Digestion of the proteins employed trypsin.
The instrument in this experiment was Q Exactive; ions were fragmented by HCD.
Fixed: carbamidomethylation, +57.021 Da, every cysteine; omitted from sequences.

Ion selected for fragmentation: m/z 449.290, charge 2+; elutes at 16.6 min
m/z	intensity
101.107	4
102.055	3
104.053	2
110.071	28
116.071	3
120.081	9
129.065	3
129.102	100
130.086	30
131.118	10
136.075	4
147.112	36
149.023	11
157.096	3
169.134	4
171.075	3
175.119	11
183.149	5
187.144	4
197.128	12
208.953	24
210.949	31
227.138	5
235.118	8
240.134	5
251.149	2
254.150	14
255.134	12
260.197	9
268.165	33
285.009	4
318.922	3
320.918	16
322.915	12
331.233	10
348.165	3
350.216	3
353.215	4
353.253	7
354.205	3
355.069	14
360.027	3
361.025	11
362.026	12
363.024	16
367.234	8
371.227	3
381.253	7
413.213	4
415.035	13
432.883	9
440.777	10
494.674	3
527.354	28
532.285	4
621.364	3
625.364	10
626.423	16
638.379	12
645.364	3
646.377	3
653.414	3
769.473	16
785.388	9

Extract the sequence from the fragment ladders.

With a charge of 2+, the precursor at m/z 449.290 amounts to 896.565 Da as a neutral molecule.

We read the y series from the C-terminus, starting from water plus a proton (19.018):
y1 147.112: +128.094 = K
y2 260.197: +113.085 = L/I
y3 331.233: +71.036 = A
y5 527.354: +196.121 = a gap (could be P + V, in either order)
y6 626.423: +99.069 = V
y7 769.473: +143.050 = E(+14.02)
The last y ion falls 128.10 short of MH+, which corresponds to K

b series, reading in from the N-terminus, initial value a proton (1.007):
b? 371.227: +370.220 = unidentified residues
b? 638.379: +267.152 = unidentified residues
Remainder from the last b ion to MH+ minus water: 241.18 = a gap (could be K + L/I, in either order)

That gives KE(+14.02)V[gap 196.121]ALK; these steps do not settle the rest. Read L as L or I.

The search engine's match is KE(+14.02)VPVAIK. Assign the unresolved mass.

196.121 Da is PV, whose residues add up to 196.121.
Calculated mass 896.570 Da; observed 896.565 Da.

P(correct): 0.90
Peak assignments:
a(1)	101.107
y(1)-H2O	129.102
y(1)-NH3	130.086
y(1)	147.112
b(2)-H2O	254.150
b(2)-NH3	255.134
y(2)	260.197
PVA internal	268.165
y(3)	331.233
b(3)-H2O	353.215
b(3)-NH3	354.205
b(7)-H2O++	367.234
b(3)	371.227
precursor-NH3++	440.777
y(5)	527.354
b(6)-NH3	621.364
y(6)	626.423
b(6)	638.379
y(7)	769.473